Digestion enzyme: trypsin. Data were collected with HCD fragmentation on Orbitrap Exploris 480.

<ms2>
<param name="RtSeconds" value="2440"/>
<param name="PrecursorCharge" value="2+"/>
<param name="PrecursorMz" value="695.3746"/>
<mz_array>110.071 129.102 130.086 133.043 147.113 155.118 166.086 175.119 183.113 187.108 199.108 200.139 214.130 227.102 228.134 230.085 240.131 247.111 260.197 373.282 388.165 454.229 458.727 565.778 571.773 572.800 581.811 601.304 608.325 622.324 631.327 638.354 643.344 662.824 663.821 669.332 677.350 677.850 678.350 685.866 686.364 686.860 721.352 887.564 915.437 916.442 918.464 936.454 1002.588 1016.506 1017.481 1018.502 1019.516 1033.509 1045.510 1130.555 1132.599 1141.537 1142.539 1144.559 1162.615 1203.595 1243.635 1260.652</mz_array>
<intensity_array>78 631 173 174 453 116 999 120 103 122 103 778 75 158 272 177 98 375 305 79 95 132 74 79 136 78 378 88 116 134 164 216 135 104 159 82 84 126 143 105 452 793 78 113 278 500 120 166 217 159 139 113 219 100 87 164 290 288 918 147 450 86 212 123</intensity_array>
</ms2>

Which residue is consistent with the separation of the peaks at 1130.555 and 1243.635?
The gap is 113.080, which matches leucine or isoleucine (L/I), residue mass 113.084.

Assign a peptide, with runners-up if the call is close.
NLC[+57.0215]DEKKEILK
Estimated confidence: 99%

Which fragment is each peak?
129.10 y(1)-H2O | 130.09 y(1)-NH3 | 133.04 immonium C(cam) | 147.11 y(1) | 200.14 a(2) | 228.13 b(2) | 260.20 y(2) | 373.28 y(3) | 388.17 b(3) | 565.78 b(9)++ | 572.80 y(9)-H2O++ | 581.81 y(9)++ | 622.32 b(10)++ | 638.35 y(10)++ | 686.36 p-H2O++ | 686.86 p-NH3++ | 887.56 y(7) | 1002.59 y(8) | 1017.48 b(8) | 1130.56 b(9) | 1162.62 y(9) | 1243.64 b(10)

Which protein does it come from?
ATP phosphoribosyltransferase (hisG, A0A6N2SX52, Bacteroides intestinalis), residues 187 to 197.

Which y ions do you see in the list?
y1, y2, y3, y7, y8, y9 and y10.